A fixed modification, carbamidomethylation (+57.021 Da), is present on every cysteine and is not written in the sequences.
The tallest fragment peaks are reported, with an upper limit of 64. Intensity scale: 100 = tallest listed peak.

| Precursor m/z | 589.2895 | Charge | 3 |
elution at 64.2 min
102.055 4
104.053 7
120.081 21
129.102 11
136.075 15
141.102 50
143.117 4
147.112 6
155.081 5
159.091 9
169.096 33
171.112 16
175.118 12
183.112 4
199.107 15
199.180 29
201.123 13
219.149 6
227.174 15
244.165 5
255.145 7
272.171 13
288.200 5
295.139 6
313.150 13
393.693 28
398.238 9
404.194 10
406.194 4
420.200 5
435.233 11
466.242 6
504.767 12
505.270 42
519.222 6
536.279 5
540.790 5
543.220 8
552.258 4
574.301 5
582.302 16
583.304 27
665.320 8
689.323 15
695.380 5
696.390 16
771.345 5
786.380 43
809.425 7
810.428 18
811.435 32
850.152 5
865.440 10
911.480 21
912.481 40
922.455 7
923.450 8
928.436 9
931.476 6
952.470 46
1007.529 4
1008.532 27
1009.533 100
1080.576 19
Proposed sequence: LGM(+15.99)SSFELVPGIDCPK
Confidence: strong
Calculated monoisotopic mass: 1764.8426 Da
Mass error: +2.3 ppm
Bond coverage: 7 of 15
Source protein: Amine oxidase (LOC116308551, A0A6P8J5B0)
Protein positions: 428-443
Observed mass: 1764.847 Da
Residues whose order the peaks leave open: L1-G2, M3-V9, G11-I12
Explained peaks:
786.38	y7
393.69	y7^2
120.08	immonium F
171.11	b2
689.32	y6
129.10	y1-H2O
404.19	y3
104.05	immonium M
147.11	y1
519.22	y4
244.17	y2
143.12	a2
102.06	immonium E

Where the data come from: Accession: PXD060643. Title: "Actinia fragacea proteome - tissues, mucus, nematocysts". Sampled organism(s): Actinia fragacea. Sample conditions: material: nematocysts; extract: SDT buffer protein extract, trypsin digest. The protease used was trypsin. Mass spectrometer: Q Exactive HF.